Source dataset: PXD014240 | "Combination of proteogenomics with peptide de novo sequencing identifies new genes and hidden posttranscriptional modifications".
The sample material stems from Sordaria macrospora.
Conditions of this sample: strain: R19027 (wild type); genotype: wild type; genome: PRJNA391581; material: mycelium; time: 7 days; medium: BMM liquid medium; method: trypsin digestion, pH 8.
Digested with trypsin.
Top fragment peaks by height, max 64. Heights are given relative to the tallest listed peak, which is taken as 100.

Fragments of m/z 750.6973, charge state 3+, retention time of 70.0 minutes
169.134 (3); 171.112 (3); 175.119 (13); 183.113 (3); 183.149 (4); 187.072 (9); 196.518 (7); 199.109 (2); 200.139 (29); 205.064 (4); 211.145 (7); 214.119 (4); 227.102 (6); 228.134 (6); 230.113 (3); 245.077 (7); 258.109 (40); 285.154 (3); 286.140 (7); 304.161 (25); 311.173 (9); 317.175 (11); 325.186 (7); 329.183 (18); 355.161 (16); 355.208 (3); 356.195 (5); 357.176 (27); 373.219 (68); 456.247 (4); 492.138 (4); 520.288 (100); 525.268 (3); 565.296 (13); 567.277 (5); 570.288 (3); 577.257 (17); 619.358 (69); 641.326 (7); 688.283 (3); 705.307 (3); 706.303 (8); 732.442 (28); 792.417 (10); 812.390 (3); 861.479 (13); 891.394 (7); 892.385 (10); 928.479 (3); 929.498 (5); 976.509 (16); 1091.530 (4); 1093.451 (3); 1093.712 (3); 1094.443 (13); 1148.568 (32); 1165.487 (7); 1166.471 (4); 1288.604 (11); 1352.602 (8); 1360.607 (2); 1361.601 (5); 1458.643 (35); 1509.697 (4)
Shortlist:
1) ADAVVNATGVGM[Oxidation]GDDELVFPTR (confidence 0.99)
Calculated mass: 2249.0634 Da
Share of listed intensity explained: 62%
Protein match: FAD dependent oxidoreductase domain-containing protein (SMACR_02862, A0A8S8ZS38)
Residues the ladder does not order: A1-D2, T8-V10, G11-M12, P20-T21
Fragment matches:
169.134 (3) n/a; 171.112 (3) int(AV); 175.119 (13) y1; 183.113 (3) n/a; 183.149 (4) n/a; 187.072 (9) b2; 196.518 (7) n/a; 199.109 (2) int(PT); 200.139 (29) n/a; 205.064 (4) int(GM[Oxidation]); 211.145 (7) n/a; 214.119 (4) int(VN); 227.102 (6) n/a; 228.134 (6) n/a; 230.113 (3) a3; 245.077 (7) int(DE); 258.109 (40) b3; 285.154 (3) int(VNA); 286.140 (7) int(DAV); 304.161 (25) n/a; 311.173 (9) n/a; 317.175 (11) n/a; 325.186 (7) n/a; 329.183 (18) a4; 355.161 (16) n/a; 355.208 (3) y3-H2O; 356.195 (5) y3-NH3; 357.176 (27) b4; 373.219 (68) y3; 456.247 (4) b5; 492.138 (4) n/a; 520.288 (100) y4; 525.268 (3) n/a; 565.296 (13) n/a; 567.277 (5) n/a; 570.288 (3) b6; 577.257 (17) n/a; 619.358 (69) y5; 641.326 (7) b7; 688.283 (3) n/a; 705.307 (3) n/a; 706.303 (8) n/a; 732.442 (28) y6; 792.417 (10) n/a; 812.390 (3) n/a; 861.479 (13) y7; 891.394 (7) n/a; 892.385 (10) n/a; 928.479 (3) n/a; 929.498 (5) n/a; 976.509 (16) y8; 1091.530 (4) y9; 1093.451 (3) n/a; 1093.712 (3) n/a; 1094.443 (13) n/a; 1148.568 (32) y10; 1165.487 (7) n/a; 1166.471 (4) n/a; 1288.604 (11) n/a; 1352.602 (8) y12; 1360.607 (2) n/a; 1361.601 (5) n/a; 1458.643 (35) n/a; 1509.697 (4) n/a